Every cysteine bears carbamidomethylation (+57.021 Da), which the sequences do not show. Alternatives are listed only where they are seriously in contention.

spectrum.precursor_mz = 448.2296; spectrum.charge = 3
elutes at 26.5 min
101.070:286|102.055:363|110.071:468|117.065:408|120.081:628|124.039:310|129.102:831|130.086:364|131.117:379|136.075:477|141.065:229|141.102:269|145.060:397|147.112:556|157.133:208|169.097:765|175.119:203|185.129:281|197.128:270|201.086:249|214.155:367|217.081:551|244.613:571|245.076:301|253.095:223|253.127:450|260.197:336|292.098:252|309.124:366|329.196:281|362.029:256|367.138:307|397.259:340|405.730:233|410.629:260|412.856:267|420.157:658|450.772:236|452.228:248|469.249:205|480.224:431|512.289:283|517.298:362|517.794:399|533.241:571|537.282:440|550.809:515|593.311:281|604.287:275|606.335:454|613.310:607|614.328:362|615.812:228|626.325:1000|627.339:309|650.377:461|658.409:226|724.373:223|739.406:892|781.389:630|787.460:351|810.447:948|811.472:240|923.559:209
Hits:
1. SGM[Oxidation]QIALNDHLK 0.99
Monoisotopic mass: 1341.6711 Da | Mass error: -3.1 ppm | Species: Homo sapiens | Precursor neutral mass: 1341.667 Da | Order taken from the database: S1-G2
Peak assignments: 101.07 -> imm(Q); 110.07 -> imm(H); 117.07 -> a(2); 129.10 -> y(1)-H2O; 130.09 -> y(1)-NH3; 145.06 -> b(2); 147.11 -> y(1); 260.20 -> y(2); 292.10 -> b(3); 367.14 -> internal NDH; 397.26 -> y(3); 405.73 -> y(7)²⁺; 420.16 -> b(4); 480.22 -> internal LNDH; 512.29 -> y(4); 517.30 -> y(9)-H2O²⁺; 517.79 -> y(9)-NH3²⁺; 533.24 -> b(5); 604.29 -> b(6); 626.33 -> y(5); 739.41 -> y(6); 810.45 -> y(7)

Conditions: Organism of origin: Homo sapiens. Enzymatic digestion was performed using trypsin. Fragmentation technique: HCD.